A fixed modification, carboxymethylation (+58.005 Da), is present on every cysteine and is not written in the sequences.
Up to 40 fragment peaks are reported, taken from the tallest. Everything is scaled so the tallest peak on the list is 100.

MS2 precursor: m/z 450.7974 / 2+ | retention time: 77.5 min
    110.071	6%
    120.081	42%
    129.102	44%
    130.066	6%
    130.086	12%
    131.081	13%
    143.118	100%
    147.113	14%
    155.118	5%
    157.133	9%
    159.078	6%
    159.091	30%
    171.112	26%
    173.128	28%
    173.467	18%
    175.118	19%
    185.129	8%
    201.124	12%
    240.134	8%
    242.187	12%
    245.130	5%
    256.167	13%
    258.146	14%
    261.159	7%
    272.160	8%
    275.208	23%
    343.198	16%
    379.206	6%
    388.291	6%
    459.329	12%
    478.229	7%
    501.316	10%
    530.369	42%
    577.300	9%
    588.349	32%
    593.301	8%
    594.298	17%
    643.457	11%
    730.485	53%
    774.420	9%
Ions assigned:
129.102  y1-H2O
130.086  y1-NH3
143.118  a2
147.113  y1
157.133  LA-CO internal
171.112  b2
173.128  LS-CO internal
185.129  LA internal
201.124  LS internal
240.134  b3-H2O
242.187  LK internal
256.167  LAA internal
258.146  b3
272.160  SLA internal
275.208  y2
343.198  SLAA internal
388.291  y3
459.329  y4
530.369  y5
643.457  y6
730.485  y7
Rank 1: GLSLAALKK
Match confidence: near certain, 99%
Elemental formula: C41H77N11O11; Cleavages seen: 7 of 8; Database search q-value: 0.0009; From protein: Histone H1.5 (H1-5, P16401); Residues: 59-67; Taxon: Homo sapiens; Measured neutral mass: 899.580 Da; Termini: one end was not made by the enzyme; Stretches of unproven order: G1-L2

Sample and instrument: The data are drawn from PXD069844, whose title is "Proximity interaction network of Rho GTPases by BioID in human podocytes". Derived from Homo sapiens. Experimental condition: material: immortalized podocytes, streptavidin pulldown. Proteolysis: trypsin. What were the spectra measured on? Orbitrap Fusion.